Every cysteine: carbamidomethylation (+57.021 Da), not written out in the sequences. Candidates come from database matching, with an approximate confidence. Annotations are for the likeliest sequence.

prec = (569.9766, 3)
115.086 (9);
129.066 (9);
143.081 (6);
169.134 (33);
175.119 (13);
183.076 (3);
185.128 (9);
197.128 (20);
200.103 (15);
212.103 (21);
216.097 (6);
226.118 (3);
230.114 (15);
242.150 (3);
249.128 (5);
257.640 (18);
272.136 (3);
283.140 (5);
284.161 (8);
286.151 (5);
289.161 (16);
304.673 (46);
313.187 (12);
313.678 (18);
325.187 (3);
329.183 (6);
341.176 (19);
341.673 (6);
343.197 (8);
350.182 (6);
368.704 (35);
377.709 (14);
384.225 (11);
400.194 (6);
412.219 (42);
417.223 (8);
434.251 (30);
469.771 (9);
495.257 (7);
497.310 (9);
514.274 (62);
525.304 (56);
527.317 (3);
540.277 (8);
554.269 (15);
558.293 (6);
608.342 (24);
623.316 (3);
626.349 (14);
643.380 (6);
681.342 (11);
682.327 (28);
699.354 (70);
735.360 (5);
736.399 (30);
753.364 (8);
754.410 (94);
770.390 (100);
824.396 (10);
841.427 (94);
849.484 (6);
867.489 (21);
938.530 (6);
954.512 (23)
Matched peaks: internal AA-28 at 115.086; internal GA at 129.066; internal AA at 143.081; a2 at 169.134; y1 at 175.119; internal AL at 185.128; b2 at 197.128; internal AQ at 200.103; internal TQ-18 at 212.103; internal SGA at 216.097; internal PQ at 226.118; internal TQ at 230.114; internal QL at 242.150; y4-17^2 at 249.128; y4^2 at 257.640; y2-17 at 272.136; internal QGP at 283.140; b3 at 284.161; y5^2 at 286.151; y2 at 289.161; internal QLA at 313.187; internal LTQ-18 at 325.187; internal SGAL at 329.183; internal LTQ at 343.197; y6^2 at 350.182; a5 at 384.225; y3-17 at 400.194; b5 at 412.219; y3 at 417.223; a6 at 497.310; y4 at 514.274; b6 at 525.304; y5-17 at 554.269; b7-18 at 608.342; b7 at 626.349; y6-17 at 682.327; y6 at 699.354; b8-18 at 736.399; y7-17 at 753.364; b8 at 754.410; y7 at 770.390; y8-17 at 824.396; y8 at 841.427; b9-18 at 849.484; b9 at 867.489; b10 at 938.530; y9 at 954.512
Interpretation: PVSGALTQLAAQGPQNR
How sure: 0.99
Modified residues: none
Chemical formula: C72H122N24O24
Calculated mass: 1706.9064 Da
Error: +0.9 ppm
Intensity explained: 81%
Bonds covered: 14 of 16
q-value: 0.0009
Precursor neutral mass: 1706.908 Da

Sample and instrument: Virions purified by sucrose gradient, lysed in 0.5% SDS at 65°C, TCA precipitated, reduced with DTT, alkylated with iodoacetamide, trypsin digested; nanoLC-MS/MS on EASY-nLC 1200 with Q Exactive Plus, Mascot search. Sample details: organism: Medusavirus; material: purified virus particles; extract: whole virion proteins, tryptic digest; genome: AP018495. Proteins were subjected to digestion with trypsin. The spectra were recorded on Q Exactive Plus.